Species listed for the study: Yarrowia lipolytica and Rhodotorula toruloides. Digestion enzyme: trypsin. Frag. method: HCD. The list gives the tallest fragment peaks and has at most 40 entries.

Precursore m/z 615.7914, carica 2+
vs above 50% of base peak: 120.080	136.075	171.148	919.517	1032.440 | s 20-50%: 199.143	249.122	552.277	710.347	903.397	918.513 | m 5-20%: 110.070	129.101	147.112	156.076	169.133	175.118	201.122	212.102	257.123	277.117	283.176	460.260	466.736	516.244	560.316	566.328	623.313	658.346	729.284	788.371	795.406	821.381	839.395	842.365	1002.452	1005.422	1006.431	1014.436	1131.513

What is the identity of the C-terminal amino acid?
Arginine (R)

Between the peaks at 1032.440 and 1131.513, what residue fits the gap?
Peak-to-peak difference 99.073; matches valine (V), residue mass 99.068.

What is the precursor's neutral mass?
The m/z less the proton mass (1.00728), all multiplied by 2, is 1229.568 Da.

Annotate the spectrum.
175.118: y1, 560.316: y5, 788.371: y6, 903.397: y7, 1032.440: y8, 1131.513: y9, 199.143: b2, 1014.436: y8-H2O, 171.148: a2

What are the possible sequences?
VVEDC(nem)SNALR - 0.99
Probably mixed in: FEEAHDLYQSAGNAYK (3+), giving 147.112: y1, 277.117: b2, 552.277: y5, 623.313: y6, 710.347: y7, 729.284: b6, 842.365: b7